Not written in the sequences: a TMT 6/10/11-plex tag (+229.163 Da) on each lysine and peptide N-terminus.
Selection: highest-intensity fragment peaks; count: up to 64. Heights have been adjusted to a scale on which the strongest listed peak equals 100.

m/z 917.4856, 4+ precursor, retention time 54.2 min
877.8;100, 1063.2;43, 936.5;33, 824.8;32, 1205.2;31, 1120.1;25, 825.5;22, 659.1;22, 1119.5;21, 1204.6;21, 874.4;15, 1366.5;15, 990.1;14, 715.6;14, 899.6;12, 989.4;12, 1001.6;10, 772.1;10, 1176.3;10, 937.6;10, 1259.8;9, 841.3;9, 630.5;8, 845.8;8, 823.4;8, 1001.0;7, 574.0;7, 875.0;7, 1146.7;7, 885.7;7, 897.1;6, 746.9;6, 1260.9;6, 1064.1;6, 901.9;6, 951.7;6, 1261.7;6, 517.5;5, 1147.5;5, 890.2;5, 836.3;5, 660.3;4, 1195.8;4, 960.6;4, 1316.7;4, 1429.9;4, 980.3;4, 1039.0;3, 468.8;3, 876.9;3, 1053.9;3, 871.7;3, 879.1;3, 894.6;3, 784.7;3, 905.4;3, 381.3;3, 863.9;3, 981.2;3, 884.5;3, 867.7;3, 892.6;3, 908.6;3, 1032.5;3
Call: VAM[Oxidation]LYLPLIGIIM[Oxidation]ETVPQLYDFTETHNQR (99%)
Modifications: oxidation on M3 and oxidation on M13 | Formula: C164[13C]4H265N38[15N]O48S2 | Precursor error: +2.5 ppm | Bonds covered: 11 of 28 | Taxon: Homo sapiens
Ion assignments:
1032.5: y8
824.8: y13++
874.4: y14++
989.4: y16++
1063.2: y17++
1119.5: y18++
1176.3: y19++
1204.6: y20++
841.3: y21+++
1366.5: y23++
823.4: b5
936.5: b6
1146.7: b8
1259.8: b9
630.5: b9++
1316.7: b10
659.1: b10++
1429.9: b11
715.6: b11++
772.1: b12++
845.8: b13++
960.6: b15++
937.6: b6 isotope

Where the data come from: Sample: Homo sapiens. The peptides result from digestion with trypsin. The spectra come from Orbitrap Fusion Lumos, and fragmentation was by CID. Expect fragment mass errors of up to 0.5 m/z.